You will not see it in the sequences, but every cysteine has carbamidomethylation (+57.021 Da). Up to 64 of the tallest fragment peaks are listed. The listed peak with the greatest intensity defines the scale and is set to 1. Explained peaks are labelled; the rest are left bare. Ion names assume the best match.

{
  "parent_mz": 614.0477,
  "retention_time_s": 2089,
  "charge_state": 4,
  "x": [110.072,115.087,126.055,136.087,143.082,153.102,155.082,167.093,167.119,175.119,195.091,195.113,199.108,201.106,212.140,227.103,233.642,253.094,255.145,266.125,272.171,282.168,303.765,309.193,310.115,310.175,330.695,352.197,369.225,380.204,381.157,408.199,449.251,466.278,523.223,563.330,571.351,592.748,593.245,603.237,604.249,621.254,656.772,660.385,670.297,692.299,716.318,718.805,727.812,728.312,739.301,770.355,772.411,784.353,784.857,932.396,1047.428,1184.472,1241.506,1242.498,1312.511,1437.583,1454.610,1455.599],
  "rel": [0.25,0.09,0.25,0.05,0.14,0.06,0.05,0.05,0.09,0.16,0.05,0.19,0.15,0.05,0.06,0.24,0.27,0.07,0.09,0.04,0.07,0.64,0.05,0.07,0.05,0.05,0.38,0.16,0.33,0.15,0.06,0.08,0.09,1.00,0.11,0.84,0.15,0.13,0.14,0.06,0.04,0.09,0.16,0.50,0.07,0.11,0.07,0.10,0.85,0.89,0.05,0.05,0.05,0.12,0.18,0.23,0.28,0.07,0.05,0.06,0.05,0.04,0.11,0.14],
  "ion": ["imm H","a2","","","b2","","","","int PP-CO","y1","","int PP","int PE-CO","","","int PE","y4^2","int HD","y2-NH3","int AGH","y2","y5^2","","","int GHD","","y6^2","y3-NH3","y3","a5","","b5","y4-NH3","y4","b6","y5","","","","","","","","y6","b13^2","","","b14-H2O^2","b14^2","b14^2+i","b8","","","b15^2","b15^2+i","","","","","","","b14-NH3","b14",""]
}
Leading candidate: AAAGHDSEITRDDDIPEPPPPPR (0.99)
Mods: none | Cleavages seen: 13 of 22 | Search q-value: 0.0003 | Source protein: Neuroligin (Nlg2, Q6NR70) | Location: 1176-1198 | Neutral mass: 2452.162 Da

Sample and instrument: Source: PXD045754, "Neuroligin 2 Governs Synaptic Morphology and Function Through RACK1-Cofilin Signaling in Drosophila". This one is from Drosophila melanogaster. Experimental condition: extract: affinity pull-down. Protein cleavage by trypsin. Fragment spectra were generated by HCD and measured on Q Exactive.